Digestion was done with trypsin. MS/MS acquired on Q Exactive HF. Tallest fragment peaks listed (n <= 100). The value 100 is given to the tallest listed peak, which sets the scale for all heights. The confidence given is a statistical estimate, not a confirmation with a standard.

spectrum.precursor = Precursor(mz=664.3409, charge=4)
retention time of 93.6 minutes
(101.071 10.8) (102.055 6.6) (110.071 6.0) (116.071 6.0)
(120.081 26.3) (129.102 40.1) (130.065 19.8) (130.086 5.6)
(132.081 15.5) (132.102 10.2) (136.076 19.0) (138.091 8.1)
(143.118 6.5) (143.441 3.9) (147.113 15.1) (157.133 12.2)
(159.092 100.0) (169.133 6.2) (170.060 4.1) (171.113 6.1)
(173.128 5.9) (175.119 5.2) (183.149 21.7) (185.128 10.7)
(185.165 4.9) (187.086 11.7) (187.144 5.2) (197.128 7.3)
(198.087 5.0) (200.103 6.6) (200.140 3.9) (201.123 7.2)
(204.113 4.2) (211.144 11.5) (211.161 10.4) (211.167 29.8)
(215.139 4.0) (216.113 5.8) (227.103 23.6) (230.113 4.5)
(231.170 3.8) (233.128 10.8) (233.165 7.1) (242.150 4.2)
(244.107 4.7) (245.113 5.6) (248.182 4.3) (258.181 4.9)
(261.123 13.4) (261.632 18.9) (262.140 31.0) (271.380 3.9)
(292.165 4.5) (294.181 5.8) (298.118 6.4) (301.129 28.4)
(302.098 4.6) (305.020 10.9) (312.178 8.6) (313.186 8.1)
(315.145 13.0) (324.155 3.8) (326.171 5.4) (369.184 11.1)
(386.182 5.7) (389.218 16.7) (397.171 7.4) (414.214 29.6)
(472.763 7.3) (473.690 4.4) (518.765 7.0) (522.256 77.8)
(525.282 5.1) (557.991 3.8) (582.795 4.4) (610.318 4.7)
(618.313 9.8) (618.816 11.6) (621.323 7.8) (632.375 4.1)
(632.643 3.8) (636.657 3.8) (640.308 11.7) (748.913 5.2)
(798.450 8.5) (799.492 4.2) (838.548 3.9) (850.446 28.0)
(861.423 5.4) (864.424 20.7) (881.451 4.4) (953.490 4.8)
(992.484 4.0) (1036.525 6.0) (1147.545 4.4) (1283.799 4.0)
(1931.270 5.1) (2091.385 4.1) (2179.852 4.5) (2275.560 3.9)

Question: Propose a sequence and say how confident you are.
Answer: YHLPEPLWQAIVNTQGWVPYKD (prob. 99%)

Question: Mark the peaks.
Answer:
* 262.140 = y2
* 522.256 = y4
* 261.632 = y4 2+
* 621.323 = y5
* 864.424 = y7
* 992.484 = y8
* 301.129 = b2
* 414.214 = b3
* 640.308 = b5
* 369.184 = b6 2+
* 850.446 = b7
* 1036.525 = b8
* 518.765 = b8 2+
* 582.795 = b9 2+
* 618.313 = b10 2+
* 245.113 = y2-NH3
* 313.186 = int QAI
* 324.155 = int PEP
* 386.182 = int WQA
* 389.218 = int PYK
* 525.282 = int PLWQ
* 101.071 = imm Q
* 102.055 = imm E
* 110.071 = imm H
* 136.076 = imm Y
* 159.092 = imm W
* 618.816 = b10 2+ 13C